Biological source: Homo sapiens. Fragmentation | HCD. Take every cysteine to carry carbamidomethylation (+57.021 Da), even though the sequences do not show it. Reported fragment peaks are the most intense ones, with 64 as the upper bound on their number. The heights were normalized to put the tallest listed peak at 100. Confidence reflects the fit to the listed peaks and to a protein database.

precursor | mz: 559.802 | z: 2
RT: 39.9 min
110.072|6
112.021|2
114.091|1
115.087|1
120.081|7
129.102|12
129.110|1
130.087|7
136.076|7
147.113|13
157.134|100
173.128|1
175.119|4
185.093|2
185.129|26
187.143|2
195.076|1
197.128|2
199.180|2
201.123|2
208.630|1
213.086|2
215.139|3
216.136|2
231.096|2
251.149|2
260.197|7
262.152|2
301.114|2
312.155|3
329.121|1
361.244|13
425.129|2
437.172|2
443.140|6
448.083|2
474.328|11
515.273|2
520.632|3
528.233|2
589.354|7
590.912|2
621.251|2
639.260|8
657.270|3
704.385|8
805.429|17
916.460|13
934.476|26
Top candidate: AIETDDLTIK
Reliability: 99%
Elemental formula: C48H83N11O19
Calculated mass: 1117.5867 Da
Intensity explained: 78%
From protein: Proteasome subunit alpha type-7 (PSMA7, O14818)
Position in protein: 180-189
Protein's organism: Homo sapiens
Measured neutral mass: 1117.589 Da
Peak annotations:
m/z 129.102: y1-H2O
m/z 130.087: y1-NH3
m/z 147.113: y1
m/z 157.134: a2
m/z 185.129: b2
m/z 187.143: internal-LT-CO
m/z 197.128: internal-LT-H2O
m/z 213.086: internal-ET-H2O
m/z 215.139: internal-LT
m/z 231.096: internal-ET
m/z 260.197: y2
m/z 361.244: y3
m/z 474.328: y4
m/z 515.273: y9-H2O(2+)
m/z 589.354: y5
m/z 704.385: y6
m/z 805.429: y7
m/z 916.460: y8-H2O
m/z 934.476: y8